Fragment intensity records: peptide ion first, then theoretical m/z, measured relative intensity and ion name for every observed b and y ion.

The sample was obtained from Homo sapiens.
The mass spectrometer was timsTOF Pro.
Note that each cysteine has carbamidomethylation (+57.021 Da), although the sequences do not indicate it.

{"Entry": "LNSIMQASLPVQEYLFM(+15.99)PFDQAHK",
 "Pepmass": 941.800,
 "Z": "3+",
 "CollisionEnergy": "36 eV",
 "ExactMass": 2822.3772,
 "ms2": [[284.17,76,"y2"],[315.17,49,"b3"],[355.21,55,"y3"],[421.71,53,"y7++"],[428.25,46,"b4"],[483.27,44,"y4"],[495.23,67,"y8++"],[559.29,58,"b5"],[568.76,75,"y9++"],[598.29,79,"y5"],[625.31,25,"y10++"],[687.35,44,"b6"],[758.39,37,"b7"],[771.36,44,"y12++"],[835.39,42,"y13++"],[842.42,79,"y7"],[845.42,45,"b8"],[933.45,21,"y15++"],[958.50,32,"b9"],[989.45,30,"y8"],[989.99,38,"y16++"],[1033.51,100,"y17++"],[1069.02,17,"y18++"],[1133.05,71,"y19++"],[1136.52,18,"y9"],[1198.57,21,"y20++"],[1255.12,44,"y21++"],[1298.63,19,"y22++"]]}

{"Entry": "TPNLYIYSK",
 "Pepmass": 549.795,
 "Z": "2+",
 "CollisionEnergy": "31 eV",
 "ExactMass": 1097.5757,
 "ms2": [[234.14,59,"y2"],[313.15,7,"b3"],[397.21,41,"y3"],[426.23,31,"b4"],[510.29,100,"y4"],[589.30,61,"b5"],[673.36,33,"y5"],[786.44,53,"y6"],[865.45,7,"b7"],[900.48,40,"y7"],[997.54,23,"y8"]]}

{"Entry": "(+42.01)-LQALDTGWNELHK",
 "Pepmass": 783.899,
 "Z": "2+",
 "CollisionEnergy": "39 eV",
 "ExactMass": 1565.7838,
 "ms2": [[284.16,100,"b2"],[284.17,53,"y2"],[355.20,70,"b3"],[397.26,53,"y3"],[468.28,39,"b4"],[526.30,43,"y4"],[583.31,17,"b5"],[640.34,30,"y5"],[684.36,28,"b6"],[741.38,34,"b7"],[826.42,16,"y6"],[883.44,9,"y7"],[927.46,45,"b8"],[984.49,31,"y8"],[1099.52,80,"y9"],[1170.54,8,"b10"],[1212.60,25,"y10"],[1283.63,62,"b11"],[1283.64,46,"y11"],[1411.70,34,"y12"],[1420.69,43,"b12"]]}

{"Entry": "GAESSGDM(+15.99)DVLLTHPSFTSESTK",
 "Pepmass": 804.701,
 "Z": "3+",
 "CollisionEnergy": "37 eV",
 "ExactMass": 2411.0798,
 "ms2": [[258.11,54,"b3"],[335.19,44,"y3"],[345.14,40,"b4"],[432.17,54,"b5"],[489.19,41,"b6"],[492.24,30,"y9++"],[551.27,35,"y5"],[560.77,7,"y10++"],[604.22,17,"b7"],[611.29,20,"y11++"],[652.31,54,"y6"],[667.83,36,"y12++"],[715.32,37,"b14++"],[724.38,48,"y13++"],[763.84,22,"b15++"],[773.91,50,"y14++"],[799.38,30,"y7"],[831.42,33,"y15++"],[866.28,13,"b9"],[886.42,34,"y8"],[904.94,21,"y16++"],[962.45,47,"y17++"],[983.47,32,"y9"],[990.96,50,"y18++"],[1034.48,43,"y19++"],[1078.00,100,"y20++"],[1120.53,17,"y10"],[1133.49,23,"b22++"],[1142.52,44,"y21++"],[1191.52,13,"b12"],[1221.57,24,"y11"],[1334.66,30,"y12"]]}

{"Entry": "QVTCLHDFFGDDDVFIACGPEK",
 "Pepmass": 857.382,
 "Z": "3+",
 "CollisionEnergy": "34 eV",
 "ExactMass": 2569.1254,
 "ms2": [[228.13,11,"b2"],[276.16,24,"y2"],[329.18,21,"b3"],[370.18,30,"b6++"],[373.21,18,"y3"],[430.23,33,"y4"],[461.23,42,"y8++"],[501.23,41,"b8++"],[510.76,21,"y9++"],[590.26,57,"y5"],[602.30,18,"b5"],[603.27,34,"b10++"],[625.79,30,"y11++"],[660.79,28,"b11++"],[661.30,88,"y6"],[718.30,19,"b12++"],[739.36,5,"b6"],[774.38,71,"y7"],[775.81,40,"b13++"],[785.35,23,"y14++"],[825.35,70,"b14++"],[898.88,39,"b15++"],[921.45,100,"y8"],[984.93,10,"y17++"],[990.94,22,"b17++"],[1001.45,18,"b8"],[1020.52,23,"y9"],[1041.47,33,"y18++"],[1070.96,10,"b18++"],[1121.48,28,"y19++"],[1135.55,35,"y10"],[1148.00,17,"b20++"],[1148.52,21,"b9"],[1172.01,26,"y20++"],[1250.57,31,"y11"],[1320.57,4,"b11"],[1365.60,4,"y12"],[1422.62,14,"y13"]]}

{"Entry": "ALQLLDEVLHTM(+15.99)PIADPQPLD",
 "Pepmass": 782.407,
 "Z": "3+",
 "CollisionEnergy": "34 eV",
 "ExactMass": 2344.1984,
 "ms2": [[247.13,29,"y2"],[313.19,70,"b3"],[344.18,100,"y3"],[426.27,28,"b4"],[472.24,32,"y4"],[539.36,42,"b5"],[569.29,16,"y5"],[654.38,27,"b6"],[684.32,30,"y6"],[783.42,28,"b7"],[846.42,27,"y15++"],[882.49,36,"b8"],[937.49,40,"b17++"]]}